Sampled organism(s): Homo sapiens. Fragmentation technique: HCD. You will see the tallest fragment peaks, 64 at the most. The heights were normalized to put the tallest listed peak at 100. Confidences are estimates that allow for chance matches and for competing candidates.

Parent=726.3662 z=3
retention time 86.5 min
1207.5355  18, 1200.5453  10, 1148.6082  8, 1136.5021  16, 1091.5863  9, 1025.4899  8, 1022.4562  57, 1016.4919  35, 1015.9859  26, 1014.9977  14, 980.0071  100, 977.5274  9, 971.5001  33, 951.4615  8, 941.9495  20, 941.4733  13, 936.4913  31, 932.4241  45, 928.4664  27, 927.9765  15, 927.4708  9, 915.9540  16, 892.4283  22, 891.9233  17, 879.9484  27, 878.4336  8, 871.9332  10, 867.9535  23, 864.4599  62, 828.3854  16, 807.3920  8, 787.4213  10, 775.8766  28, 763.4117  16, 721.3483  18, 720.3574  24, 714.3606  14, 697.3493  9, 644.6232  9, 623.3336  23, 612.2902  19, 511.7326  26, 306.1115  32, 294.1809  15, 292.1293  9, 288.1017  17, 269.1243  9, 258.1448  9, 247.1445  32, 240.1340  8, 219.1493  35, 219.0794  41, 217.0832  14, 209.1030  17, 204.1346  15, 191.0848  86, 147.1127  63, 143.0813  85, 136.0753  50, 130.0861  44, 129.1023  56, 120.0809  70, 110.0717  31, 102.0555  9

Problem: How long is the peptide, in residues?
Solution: Length: 20 residues.

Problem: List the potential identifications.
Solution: SMSLADRGNPGNITSRLMEK
Estimated confidence: confident

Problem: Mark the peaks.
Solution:
mz,ion
980.01,y18^2
191.08,a2
147.11,y1
864.46,y7
129.10,y1-H2O
932.42,b9
130.09,y1-NH3
219.08,b2
1016.49,b19^2 13C
971.50,y18-NH3^2
306.11,b3
936.49,y17^2
879.95,y16^2
1015.99,b19^2
720.36,prec-H2O^3
623.33,y11^2
288.10,b3-H2O
763.41,y6
927.98,y17-NH3^2
1200.55,b12
697.35,y19^3
269.12,int. GNP
258.14,y2-H2O
102.06,immonium E
1091.59,y9
1148.61,y10
951.46,b18^2